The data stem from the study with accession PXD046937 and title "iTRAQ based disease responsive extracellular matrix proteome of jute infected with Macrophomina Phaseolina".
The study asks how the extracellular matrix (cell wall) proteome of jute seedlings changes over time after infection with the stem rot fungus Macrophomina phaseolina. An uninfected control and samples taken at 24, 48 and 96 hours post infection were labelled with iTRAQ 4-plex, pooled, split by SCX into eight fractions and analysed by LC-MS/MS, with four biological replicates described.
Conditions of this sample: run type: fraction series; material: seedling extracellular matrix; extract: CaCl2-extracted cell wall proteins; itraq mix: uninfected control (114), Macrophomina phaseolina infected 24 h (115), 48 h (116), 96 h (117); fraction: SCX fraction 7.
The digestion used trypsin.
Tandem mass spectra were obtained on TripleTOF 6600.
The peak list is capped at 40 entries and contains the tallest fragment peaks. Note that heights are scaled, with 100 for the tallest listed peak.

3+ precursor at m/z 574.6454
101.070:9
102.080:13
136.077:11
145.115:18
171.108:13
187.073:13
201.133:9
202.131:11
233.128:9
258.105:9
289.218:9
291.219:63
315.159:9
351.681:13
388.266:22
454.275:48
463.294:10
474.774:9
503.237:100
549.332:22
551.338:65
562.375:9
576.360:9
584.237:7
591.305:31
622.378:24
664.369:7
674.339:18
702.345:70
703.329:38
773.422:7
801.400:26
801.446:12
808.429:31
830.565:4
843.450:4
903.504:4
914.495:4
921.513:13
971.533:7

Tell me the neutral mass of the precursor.
1720.914 Da, found by subtracting 1.00728 from the m/z and multiplying the difference by 3.

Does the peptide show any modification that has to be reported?
Yes. Present: an iTRAQ 4-plex tag on the N-terminus and an iTRAQ 4-plex tag on K13.

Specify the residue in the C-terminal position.
That is lysine (K).

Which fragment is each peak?
imm. Q	101.07
imm. Y	136.08
int(DA)	187.07
b1	202.13
int(GEA)	258.11
y1	291.22
y2	454.28
b3	503.24
y3	551.34
y4	622.38
a5	674.34
b5	702.35
b6	801.40
y6	808.43
y7-H2O	903.50
b7	914.50
y7	921.51
b8	971.53

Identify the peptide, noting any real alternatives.
(+144.10)-GWDAQVLGEAPYK(+144.10)
Conf.: 0.99

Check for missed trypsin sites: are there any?
The peptide contains none.

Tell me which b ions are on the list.
b1, b3, b5, b6, b7 and b8.